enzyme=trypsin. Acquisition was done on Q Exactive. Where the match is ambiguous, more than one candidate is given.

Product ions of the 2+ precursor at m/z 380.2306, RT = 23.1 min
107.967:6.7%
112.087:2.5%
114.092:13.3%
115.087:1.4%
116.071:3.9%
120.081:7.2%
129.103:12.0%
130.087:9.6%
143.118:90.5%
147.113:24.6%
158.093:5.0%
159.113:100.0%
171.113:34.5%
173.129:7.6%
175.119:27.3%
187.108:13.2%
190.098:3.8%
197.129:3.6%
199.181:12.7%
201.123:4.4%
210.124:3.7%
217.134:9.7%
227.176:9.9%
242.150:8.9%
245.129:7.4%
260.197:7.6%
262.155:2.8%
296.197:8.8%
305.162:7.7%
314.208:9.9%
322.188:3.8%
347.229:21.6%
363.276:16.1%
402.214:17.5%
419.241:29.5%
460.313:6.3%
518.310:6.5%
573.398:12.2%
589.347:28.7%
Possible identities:
- GIAVPFR	98%
Modifications: none
Molecular formula: C36H58N10O8
Theoretical neutral mass: 758.4439 Da
Intensity explained: 48%
Backbone bonds with an ion: 5 of 6
Precursor neutral mass: 758.447 Da
Residues whose order the peaks leave open: G1-I2
Peak labels:
* 175.119 = y1
* 322.188 = y2
* 419.241 = y3
* 518.310 = y4
* 589.347 = y5
* 171.113 = b2
* 242.150 = b3
* 158.093 = y1-NH3
* 305.162 = y2-NH3
* 402.214 = y3-NH3
* 143.118 = a2
* 197.129 = int(VP)
* 217.134 = int(PF-CO)
* 245.129 = int(PF)
* 112.087 = imm R-NH3
* 120.081 = imm F